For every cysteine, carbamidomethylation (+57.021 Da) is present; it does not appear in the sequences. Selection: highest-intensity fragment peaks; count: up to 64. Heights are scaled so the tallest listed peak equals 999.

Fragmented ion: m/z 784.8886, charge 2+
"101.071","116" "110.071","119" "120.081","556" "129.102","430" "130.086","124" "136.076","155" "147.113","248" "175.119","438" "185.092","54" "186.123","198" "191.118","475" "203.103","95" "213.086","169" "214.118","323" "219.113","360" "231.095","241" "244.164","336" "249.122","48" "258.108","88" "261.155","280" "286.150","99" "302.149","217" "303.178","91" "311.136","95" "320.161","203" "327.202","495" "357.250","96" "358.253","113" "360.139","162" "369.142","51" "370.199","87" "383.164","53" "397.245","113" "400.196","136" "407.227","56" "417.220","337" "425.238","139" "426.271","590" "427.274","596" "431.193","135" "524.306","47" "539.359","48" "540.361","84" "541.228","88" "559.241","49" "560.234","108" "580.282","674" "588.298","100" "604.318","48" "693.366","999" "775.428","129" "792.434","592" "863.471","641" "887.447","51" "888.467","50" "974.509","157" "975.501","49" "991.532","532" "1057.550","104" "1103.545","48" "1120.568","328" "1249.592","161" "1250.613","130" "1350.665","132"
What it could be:
- AFTEEQAVLYNQR (confident)
Modified residues: none
Theoretical neutral mass: 1567.7631 Da
Mass error: -0.3 ppm
Share of listed intensity explained: 56%
Bond coverage: 11 of 12
Organism: Homo sapiens
Measured neutral mass: 1567.763 Da
Order not fixed by the main ion series: A1-F2
Identified fragments: 693.366 -> y_5, 580.282 -> y_4, 863.471 -> y_7, 792.434 -> y_6, 120.081 -> imm F, 991.532 -> y_8, 191.118 -> a_2, 175.119 -> y_1, 219.113 -> b_2, 417.220 -> y_3, 1120.568 -> y_9, 302.149 -> b_3-H2O, 320.161 -> b_3, 360.139 -> internal-TEE, 974.509 -> y_8-NH3, 136.076 -> imm Y, 400.196 -> y_3-NH3, 431.193 -> b_4-H2O, 1350.665 -> y_11, 101.071 -> imm Q, 560.234 -> b_5-H2O, 286.150 -> y_2-NH3, 303.178 -> y_2, 258.108 -> internal-EQ, 249.122 -> internal-FT, 1103.545 -> y_9-NH3

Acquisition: Organism: Homo sapiens. Experimental condition: run type: fraction series; strain: MHCC97H; material: cells; health: hepatocellular carcinoma; method: Q Exactive, data-dependent LC-MS/MS. Frag. method: HCD.